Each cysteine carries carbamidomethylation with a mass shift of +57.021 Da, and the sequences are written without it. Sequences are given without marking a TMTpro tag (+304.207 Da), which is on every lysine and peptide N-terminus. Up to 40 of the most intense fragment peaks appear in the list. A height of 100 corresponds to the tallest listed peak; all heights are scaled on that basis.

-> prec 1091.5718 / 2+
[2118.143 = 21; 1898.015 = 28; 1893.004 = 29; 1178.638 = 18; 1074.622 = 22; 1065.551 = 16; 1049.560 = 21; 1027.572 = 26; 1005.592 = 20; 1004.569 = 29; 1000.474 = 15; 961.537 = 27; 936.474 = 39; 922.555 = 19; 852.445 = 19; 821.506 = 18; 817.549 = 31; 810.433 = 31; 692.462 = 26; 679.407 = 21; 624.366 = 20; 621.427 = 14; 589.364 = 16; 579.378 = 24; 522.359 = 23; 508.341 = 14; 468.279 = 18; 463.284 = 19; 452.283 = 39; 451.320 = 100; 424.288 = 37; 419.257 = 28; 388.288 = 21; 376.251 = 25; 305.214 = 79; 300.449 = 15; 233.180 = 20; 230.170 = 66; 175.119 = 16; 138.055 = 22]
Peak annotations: 451.320 is y1, 579.378 is y2, 692.462 is y3, 821.506 is y4, 922.555 is y5, 452.283 is b1, 1000.474 is b6, 1005.592 is y6-CH4SO, 936.474 is b6-CH4SO, 1049.560 is b7-CH4SO, 424.288 is a1, 305.214 is tag ion
Assignment: FM(+15.99)ATNDLM(+15.99)TELQK, 0.99
Molecular formula: C82[13C]14H158N18[15N]4O30S2
Calculated mass: 2181.1307 Da
Explained intensity: 40%
Backbone bonds with an ion: 7 of 12
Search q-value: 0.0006
Source protein: Cullin-associated NEDD8-dissociated protein 1 (CAND1, Q86VP6)
Organism: Homo sapiens
Residues the ladder does not order: M2-D6, L7-M8

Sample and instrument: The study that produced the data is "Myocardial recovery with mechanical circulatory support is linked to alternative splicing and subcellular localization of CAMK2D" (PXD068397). The sample originates from Homo sapiens. The study seeks molecular signatures of myocardial recovery (reverse remodeling) after left ventricular assist device support in heart failure. Paired pre- and post-LVAD myocardial samples from responders and non-responders, plus non-failing control hearts, were profiled by RNA-seq and TMT proteomics and phosphoproteomics, with follow-up in rodent cardiomyocytes and engineered heart tissues. Enzyme: trypsin. Run on Q Exactive HF-X. The peak lists were processed by MaxQuant, which moves fragments of known charge to their 1+ m/z.